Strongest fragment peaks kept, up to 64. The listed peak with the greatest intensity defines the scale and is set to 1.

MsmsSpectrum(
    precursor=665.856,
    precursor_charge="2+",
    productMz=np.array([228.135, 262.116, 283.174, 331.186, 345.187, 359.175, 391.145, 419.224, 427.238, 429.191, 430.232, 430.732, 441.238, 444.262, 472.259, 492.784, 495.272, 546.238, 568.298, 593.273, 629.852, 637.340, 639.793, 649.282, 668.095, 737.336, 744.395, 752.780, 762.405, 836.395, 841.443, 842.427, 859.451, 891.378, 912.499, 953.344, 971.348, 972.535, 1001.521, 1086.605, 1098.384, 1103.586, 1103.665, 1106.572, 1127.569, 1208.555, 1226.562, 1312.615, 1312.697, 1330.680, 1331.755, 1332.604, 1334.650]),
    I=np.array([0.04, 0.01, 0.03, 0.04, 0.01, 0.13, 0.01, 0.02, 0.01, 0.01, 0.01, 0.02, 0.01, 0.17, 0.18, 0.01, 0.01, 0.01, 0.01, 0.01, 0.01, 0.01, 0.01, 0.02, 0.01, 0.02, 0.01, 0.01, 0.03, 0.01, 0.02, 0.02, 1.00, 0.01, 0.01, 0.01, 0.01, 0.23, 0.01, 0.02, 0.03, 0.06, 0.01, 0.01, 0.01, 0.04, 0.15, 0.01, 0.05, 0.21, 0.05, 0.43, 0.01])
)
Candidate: GGIMLPEK[+86.0368]SQGK
Match confidence: probable
PTMs: hydroxyisobutyrylation on K8; Elemental formula: C57H99N15O19S; Monoisotopic mass: 1329.6962 Da; Precursor neutral mass: 1329.697 Da; Order taken from the database: G2-I3, E7-K8, S9-Q10, G11-K12
Fragment matches: 419.224 y4 | 762.405 y6 | 859.451 y7 | 430.232 y7^2 | 972.535 y8 | 1103.586 y9 | 637.340 y11^2 | 228.135 b3 | 359.175 b4 | 472.259 b5 | 912.499 b8 | 1127.569 b10 | 744.395 y6-H2O | 841.443 y7-H2O | 842.427 y7-NH3 | 444.262 a5 | 441.238 int(PEK[+86.0368])

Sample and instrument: The biological source of the sample is Mus musculus. The peptides come from proteins digested with trypsin. Acquisition was done on timsTOF Pro. Fragments with a clear isotope pattern were recalculated as singly charged ions.